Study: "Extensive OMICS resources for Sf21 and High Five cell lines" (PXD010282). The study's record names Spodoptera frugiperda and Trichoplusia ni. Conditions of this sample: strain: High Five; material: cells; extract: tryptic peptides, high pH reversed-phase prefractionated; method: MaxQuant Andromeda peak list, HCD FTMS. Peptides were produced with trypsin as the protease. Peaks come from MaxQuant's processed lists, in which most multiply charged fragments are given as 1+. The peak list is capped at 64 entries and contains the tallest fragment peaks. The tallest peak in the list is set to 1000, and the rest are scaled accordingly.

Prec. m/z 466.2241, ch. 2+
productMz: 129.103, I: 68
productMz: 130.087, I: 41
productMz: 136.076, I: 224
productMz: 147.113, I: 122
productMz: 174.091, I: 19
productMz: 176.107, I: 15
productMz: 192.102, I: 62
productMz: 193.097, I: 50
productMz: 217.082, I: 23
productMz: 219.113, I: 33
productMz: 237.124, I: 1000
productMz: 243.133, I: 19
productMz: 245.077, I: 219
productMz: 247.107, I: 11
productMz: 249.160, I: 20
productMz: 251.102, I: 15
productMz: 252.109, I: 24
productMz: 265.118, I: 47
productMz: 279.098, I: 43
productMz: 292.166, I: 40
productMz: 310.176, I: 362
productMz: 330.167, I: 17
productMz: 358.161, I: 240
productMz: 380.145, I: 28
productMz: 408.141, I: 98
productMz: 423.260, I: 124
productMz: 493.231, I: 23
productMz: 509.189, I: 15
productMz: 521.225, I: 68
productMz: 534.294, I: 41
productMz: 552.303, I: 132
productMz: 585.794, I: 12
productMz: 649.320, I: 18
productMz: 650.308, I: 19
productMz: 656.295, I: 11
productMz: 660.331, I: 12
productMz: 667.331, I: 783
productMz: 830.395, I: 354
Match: TYDELYK (prob. 99%)
Modified residues: none; Calculated mass: 930.4335 Da; Matched intensity: 93%; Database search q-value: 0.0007; Residues whose order the peaks leave open: none
Peak labels: 147.113 (y(1)), 310.176 (y(2)), 423.260 (y(3)), 552.303 (y(4)), 667.331 (y(5)), 830.395 (y(6)), 265.118 (b(2)), 380.145 (b(3)), 509.189 (b(4)), 129.103 (y(1)-H2O), 130.087 (y(1)-NH3), 292.166 (y(2)-H2O), 534.294 (y(4)-H2O), 649.320 (y(5)-H2O), 650.308 (y(5)-NH3), 247.107 (b(2)-H2O), 237.124 (a(2)), 217.082 (int(DE-CO)), 243.133 (int(EL)), 245.077 (int(DE)), 251.102 (int(YD-CO)), 279.098 (int(YD)), 358.161 (int(DEL)), 408.141 (int(YDE)), 521.225 (int(YDEL)), 136.076 (immonium Y)